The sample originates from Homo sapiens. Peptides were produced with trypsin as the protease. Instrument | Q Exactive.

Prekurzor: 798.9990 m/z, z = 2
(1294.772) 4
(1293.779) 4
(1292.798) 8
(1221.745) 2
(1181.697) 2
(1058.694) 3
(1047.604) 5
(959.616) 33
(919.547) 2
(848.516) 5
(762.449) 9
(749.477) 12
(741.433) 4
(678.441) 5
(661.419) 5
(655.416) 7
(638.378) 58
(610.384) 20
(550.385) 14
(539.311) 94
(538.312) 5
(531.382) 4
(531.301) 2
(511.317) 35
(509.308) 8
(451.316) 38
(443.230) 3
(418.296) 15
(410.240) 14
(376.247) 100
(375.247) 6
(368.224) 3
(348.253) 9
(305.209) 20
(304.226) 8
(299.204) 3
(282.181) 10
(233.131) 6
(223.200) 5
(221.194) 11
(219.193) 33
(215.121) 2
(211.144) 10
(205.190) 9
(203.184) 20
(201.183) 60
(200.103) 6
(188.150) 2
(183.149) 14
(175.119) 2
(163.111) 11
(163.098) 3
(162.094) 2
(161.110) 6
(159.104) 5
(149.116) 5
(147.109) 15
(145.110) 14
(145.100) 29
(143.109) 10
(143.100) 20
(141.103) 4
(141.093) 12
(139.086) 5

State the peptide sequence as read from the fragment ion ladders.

The precursor's neutral mass is 1595.983 Da, given m/z 798.9990 and charge 2+.

y series, C-terminal residue first, counted from water plus a proton (19.018):
y1 451.316: +432.298 = K(+304.21)
y2 550.385: +99.069 = V
y3 678.441: +128.056 = Q
y4 749.477: +71.036 = A
y6 959.616: +210.139 = possibly L/I + P
y7 1058.694: +99.078 = V
y8 1221.745: +163.051 = Y
Remaining mass between the last y ion and MH+: 375.25 = A with the terminal +304.21

With a proton (1.007) as the starting point, the b ladder from the N-terminus reads:
b1 376.247: +375.240 = A with the terminal +304.21
b2 539.311: +163.064 = Y
b3 638.378: +99.067 = V
b5 848.516: +210.138 = possibly L/I + P
b6 919.547: +71.031 = A
b7 1047.604: +128.057 = Q
Delta (MH+ - H2O - last b): 531.38 = possibly K(+304.21) + V

Putting the steps together: [iTRAQ8plex]-AYV<210.138>AQVK[iTRAQ8plex]. This is not a full sequence.

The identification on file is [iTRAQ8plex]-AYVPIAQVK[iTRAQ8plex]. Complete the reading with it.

- PI: calculated 210.137, observed 210.138
Whole peptide: calculated 1595.986 Da, measured 1595.983.

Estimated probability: 99%
Peak labels: 183.149 (int. PI-CO) | 200.103 (int. AQ) | 211.144 (int. PI) | 282.181 (int. PIA) | 305.209 (tag ion) | 348.253 (a1) | 375.247 (y4++) | 376.247 (b1) | 410.240 (int. PIAQ) | 451.316 (y1) | 509.308 (int. PIAQV) | 511.317 (a2) | 539.311 (b2) | 550.385 (y2) | 610.384 (a3) | 638.378 (b3) | 661.419 (y3-NH3) | 678.441 (y3) | 749.477 (y4) | 848.516 (b5) | 919.547 (b6) | 959.616 (y6) | 1047.604 (b7) | 1058.694 (y7) | 1221.745 (y8)